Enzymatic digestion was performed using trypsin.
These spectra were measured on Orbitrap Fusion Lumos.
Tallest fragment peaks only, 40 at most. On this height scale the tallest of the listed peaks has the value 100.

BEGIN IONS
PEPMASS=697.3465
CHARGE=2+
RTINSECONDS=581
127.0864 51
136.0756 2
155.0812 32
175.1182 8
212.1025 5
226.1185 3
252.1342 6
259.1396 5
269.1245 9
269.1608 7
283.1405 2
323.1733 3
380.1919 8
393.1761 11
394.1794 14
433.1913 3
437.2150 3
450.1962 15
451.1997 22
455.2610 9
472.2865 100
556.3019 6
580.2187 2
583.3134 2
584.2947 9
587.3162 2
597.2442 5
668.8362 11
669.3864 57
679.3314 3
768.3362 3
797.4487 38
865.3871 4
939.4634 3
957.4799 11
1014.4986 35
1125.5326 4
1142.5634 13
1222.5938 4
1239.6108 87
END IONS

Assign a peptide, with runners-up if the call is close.
* GPPQGC[Carbamidomethyl]PLDPLSR, probability 0.99

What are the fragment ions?
y_4 (472.2865); y_11 (1239.6108); a_2 (127.0864); y_7 (797.4487); y_9 (1014.4986); b_2 (155.0812); y_10 (1142.5634); y_12^2+ (668.8362); y_8 (957.4799); y_4-NH3 (455.2610); b_4 (380.1919); y_1 (175.1182); b_3 (252.1342); b_6 (597.2442); y_11-NH3 (1222.5938); y_10-NH3 (1125.5326); internal PPQ (323.1733); internal PQ (226.1185); b_5 (437.2150); y_8-H2O (939.4634); internal PQG (283.1405); y_5 (587.3162); b_6-NH3 (580.2187)

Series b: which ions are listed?
b2, b3, b4, b5 and b6.

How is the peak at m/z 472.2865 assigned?
Peak m/z 472.2865 -> y_4: the last 4 residues (PLSR), charge 1+.

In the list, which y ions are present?
y1, y4, y5, y7, y8, y9, y10, y11 and y12.

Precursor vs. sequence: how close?
That is an error of -2.5 ppm, since the calculated m/z is 697.3483.